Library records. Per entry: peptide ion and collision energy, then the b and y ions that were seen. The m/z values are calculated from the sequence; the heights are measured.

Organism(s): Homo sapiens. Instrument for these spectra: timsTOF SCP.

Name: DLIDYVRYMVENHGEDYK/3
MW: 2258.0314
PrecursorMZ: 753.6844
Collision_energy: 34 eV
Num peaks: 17
229.118 65 b2+
310.176 47 y2+
342.202 33 b3+
374.667 75 y6++
457.229 67 b4+
611.264 73 y10++
611.267 52 y5+
748.326 83 y6+
820.380 94 y13++
862.369 77 y7+
917.925 42 b15++
959.425 100 y15++
975.439 62 b16++
991.412 71 y8+
1015.967 99 y16++
1056.970 77 b17++
1169.566 20 b9+

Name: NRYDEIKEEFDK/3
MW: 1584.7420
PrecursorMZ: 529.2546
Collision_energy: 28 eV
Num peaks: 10
454.740 100 y7++
524.757 46 b8++
549.242 49 b4+
667.293 62 y5+
678.284 57 b5+
720.326 71 b11++
791.368 58 b6+
795.388 57 y6+
908.472 48 y7+
919.463 88 b7+

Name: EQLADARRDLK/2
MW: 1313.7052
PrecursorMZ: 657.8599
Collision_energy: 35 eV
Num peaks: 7
258.108 65 b2+
260.197 55 y2+
442.230 100 b4+
557.257 49 b5+
758.463 61 y6+
784.395 15 b7+
873.490 58 y7+

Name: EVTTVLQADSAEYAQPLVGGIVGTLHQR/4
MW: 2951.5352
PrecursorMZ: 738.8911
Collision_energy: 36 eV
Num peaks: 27
303.178 28 y2+
440.236 42 y3+
462.275 57 y8++
519.296 100 y10++
553.320 29 y4+
568.830 57 y11++
625.372 37 y12++
643.366 28 b6+
654.368 31 y5+
673.899 85 y13++
711.390 66 y6+
737.928 53 y14++
771.425 42 b7+
773.447 51 y15++
810.458 26 y7+
842.462 37 b8+
854.978 44 y16++
919.500 31 y17++
923.542 20 y8+
955.018 41 y18++
957.489 27 b9+
980.564 25 y9+
1037.585 41 y10+
1115.558 41 b11+
1136.653 24 y11+
1244.600 43 b12+
1249.738 30 y12+

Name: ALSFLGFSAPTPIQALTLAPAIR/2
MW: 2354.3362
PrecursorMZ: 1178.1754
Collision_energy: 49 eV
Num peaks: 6
456.293 50 y4+
532.313 100 b5+
640.414 87 y6+
736.403 57 b7+
823.435 93 b8+
894.472 63 b9+

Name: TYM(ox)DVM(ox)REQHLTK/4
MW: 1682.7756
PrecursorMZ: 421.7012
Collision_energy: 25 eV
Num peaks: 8
248.160 71 y2+
313.685 81 y5++
361.245 69 y3+
498.303 19 y4+
529.774 77 y8++
579.308 100 y9++
636.822 56 y10++
755.405 25 y6+

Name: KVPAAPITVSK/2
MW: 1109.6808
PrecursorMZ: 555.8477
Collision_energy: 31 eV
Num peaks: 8
228.171 77 b2+
325.223 74 b3+
434.261 83 y4+
644.398 43 y6+
715.435 78 y7+
786.472 30 y8+
877.551 34 b9+
883.525 100 y9+

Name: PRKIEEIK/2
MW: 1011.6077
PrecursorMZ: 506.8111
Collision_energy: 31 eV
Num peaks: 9
254.161 34 b2+
260.197 27 y2+
382.256 56 b3+
495.340 3 b4+
518.282 28 y4+
624.383 19 b5+
753.425 100 b6+
759.461 20 y6+
866.509 33 b7+

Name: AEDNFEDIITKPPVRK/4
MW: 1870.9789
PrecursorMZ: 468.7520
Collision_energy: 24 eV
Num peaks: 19
298.698 60 y5++
303.214 61 y2+
316.114 21 b3+
362.745 50 y6++
402.282 38 y3+
413.269 26 y7++
430.157 37 b4+
469.811 70 y8++
499.335 29 y4+
526.353 46 y9++
577.225 53 b5+
583.866 100 y10++
596.388 51 y5+
648.388 63 y11++
721.922 40 y12++
724.483 16 y6+
778.943 42 y13++
821.295 31 b7+
825.531 25 y7+

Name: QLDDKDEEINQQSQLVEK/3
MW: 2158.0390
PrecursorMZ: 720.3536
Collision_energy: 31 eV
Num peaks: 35
276.155 27 y2+
357.177 44 b3+
375.224 51 y3+
416.232 34 y7++
480.261 100 y8++
487.209 47 b8++
488.308 36 y4+
537.283 82 y9++
543.751 54 b9++
593.825 56 y10++
600.299 33 b5+
600.773 61 b10++
616.366 40 y5+
658.346 35 y11++
664.802 18 b11++
703.398 96 y6+
715.326 25 b6+
728.831 60 b12++
772.347 32 b13++
831.457 86 y7+
836.376 26 b14++
844.368 15 b7+
844.429 22 y14++
892.919 28 b15++
901.942 24 y15++
942.453 27 b16++
959.455 44 y16++
959.516 13 y8+
973.411 37 b8+
1006.974 31 b17++
1015.997 33 y17++
1073.559 34 y9+
1086.495 22 b9+
1200.538 31 b10+
1543.687 21 b13+

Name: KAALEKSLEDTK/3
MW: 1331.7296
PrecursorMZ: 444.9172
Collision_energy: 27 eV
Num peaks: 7
248.160 75 y2+
346.677 68 y6++
492.230 66 y4+
531.787 100 y9++
602.825 70 y11++
641.398 67 b6+
820.441 28 y7+

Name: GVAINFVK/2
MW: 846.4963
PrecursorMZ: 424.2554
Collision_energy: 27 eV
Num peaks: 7
228.134 66 b3+
246.181 35 y2+
393.250 41 y3+
507.293 46 y4+
602.330 39 b6+
620.377 36 y5+
691.414 100 y6+